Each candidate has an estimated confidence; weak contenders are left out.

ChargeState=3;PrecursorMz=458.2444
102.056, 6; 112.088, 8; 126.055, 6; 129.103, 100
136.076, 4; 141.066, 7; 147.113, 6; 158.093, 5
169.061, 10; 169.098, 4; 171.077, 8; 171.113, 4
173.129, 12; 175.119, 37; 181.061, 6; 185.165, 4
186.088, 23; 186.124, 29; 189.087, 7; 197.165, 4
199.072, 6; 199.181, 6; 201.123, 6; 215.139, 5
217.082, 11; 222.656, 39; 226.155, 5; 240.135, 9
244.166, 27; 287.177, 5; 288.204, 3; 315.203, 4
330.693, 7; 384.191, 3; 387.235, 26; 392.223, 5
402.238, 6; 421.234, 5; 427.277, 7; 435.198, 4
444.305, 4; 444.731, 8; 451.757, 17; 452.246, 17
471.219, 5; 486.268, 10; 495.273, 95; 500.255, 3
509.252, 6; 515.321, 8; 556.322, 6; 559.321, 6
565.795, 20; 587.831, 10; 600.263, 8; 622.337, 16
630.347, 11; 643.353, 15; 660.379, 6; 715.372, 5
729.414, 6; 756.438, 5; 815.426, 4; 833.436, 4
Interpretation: (pyro)-QSGKSEISELRR
Certainty: secure
Monoisotopic mass: 1371.7106 Da | Matched intensity: 59% | Bond coverage: 10 of 11 | Precursor neutral mass: 1371.711 Da
Peak identities:
102.056, 6 immonium E; 112.088, 8 immonium R-NH3; 126.055, 6 unknown; 129.103, 100 unknown
136.076, 4 unknown; 141.066, 7 unknown; 147.113, 6 unknown; 158.093, 5 y1-NH3
169.061, 10 unknown; 169.098, 4 unknown; 171.077, 8 a2; 171.113, 4 unknown
173.129, 12 IS-CO internal; 175.119, 37 y1; 181.061, 6 b2-H2O; 185.165, 4 unknown
186.088, 23 unknown; 186.124, 29 GK internal; 189.087, 7 SE-CO internal; 197.165, 4 unknown
199.072, 6 b2; 199.181, 6 unknown; 201.123, 6 IS internal; 215.139, 5 unknown
217.082, 11 SE internal; 222.656, 39 y3++; 226.155, 5 unknown; 240.135, 9 unknown
244.166, 27 unknown; 287.177, 5 y4++; 288.204, 3 unknown; 315.203, 4 unknown
330.693, 7 y5++; 384.191, 3 b4; 387.235, 26 y6++; 392.223, 5 y10+++
402.238, 6 unknown; 421.234, 5 y11+++; 427.277, 7 y3-NH3; 435.198, 4 unknown
444.305, 4 y3; 444.731, 8 unknown; 451.757, 17 y7++; 452.246, 17 precursor-H2O+++
471.219, 5 b5; 486.268, 10 y8-H2O++; 495.273, 95 y8++; 500.255, 3 unknown
509.252, 6 unknown; 515.321, 8 unknown; 556.322, 6 y4-NH3; 559.321, 6 y9++
565.795, 20 unknown; 587.831, 10 y10++; 600.263, 8 b6; 622.337, 16 y11-H2O++
630.347, 11 unknown; 643.353, 15 y5-NH3; 660.379, 6 y5; 715.372, 5 unknown
729.414, 6 unknown; 756.438, 5 y6-NH3; 815.426, 4 unknown; 833.436, 4 unknown

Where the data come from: Sampled organism(s): Homo sapiens. Sample conditions: material: lung tissue; clinical group: lung squamous cell carcinoma tumor; method: label-free LC-MS/MS, Q Exactive, basic reversed-phase fractionation; fraction: bRPLC fraction 02. Fragmented by HCD.